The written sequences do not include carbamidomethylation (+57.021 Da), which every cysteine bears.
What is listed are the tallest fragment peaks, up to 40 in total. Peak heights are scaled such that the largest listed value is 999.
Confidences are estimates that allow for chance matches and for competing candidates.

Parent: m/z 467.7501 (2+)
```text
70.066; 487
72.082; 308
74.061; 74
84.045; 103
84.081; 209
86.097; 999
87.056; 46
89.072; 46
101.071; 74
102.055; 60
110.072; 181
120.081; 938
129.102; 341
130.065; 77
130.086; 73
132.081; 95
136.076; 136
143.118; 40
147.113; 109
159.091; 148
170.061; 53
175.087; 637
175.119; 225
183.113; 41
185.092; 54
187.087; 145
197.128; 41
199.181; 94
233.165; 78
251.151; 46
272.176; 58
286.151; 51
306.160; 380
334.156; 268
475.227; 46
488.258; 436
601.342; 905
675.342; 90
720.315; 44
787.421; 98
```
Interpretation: FWLGQQR
Reliability: 0.98
Precursor error: +3.8 ppm | Share of listed intensity explained: 56% | Bond coverage: 4 of 6 | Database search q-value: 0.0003 | Protein's organism: Homo sapiens | Neutral mass: 933.486 Da
Ion assignments: 86.097 (immonium L/I); 120.081 (immonium F); 601.342 (y5); 488.258 (y4); 306.160 (a2); 334.156 (b2); 175.119 (y1); 159.091 (immonium W); 84.045 (immonium Q-17); 787.421 (y6); 101.071 (immonium Q); 286.151 (y2-17)

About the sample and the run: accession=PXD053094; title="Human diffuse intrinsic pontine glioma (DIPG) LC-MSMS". Derived from Homo sapiens. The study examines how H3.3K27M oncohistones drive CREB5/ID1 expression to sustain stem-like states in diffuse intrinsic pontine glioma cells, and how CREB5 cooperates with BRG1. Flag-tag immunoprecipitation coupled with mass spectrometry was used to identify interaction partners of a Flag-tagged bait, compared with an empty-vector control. The digestion used trypsin. Instrument: Q Exactive HF; fragmentation: HCD.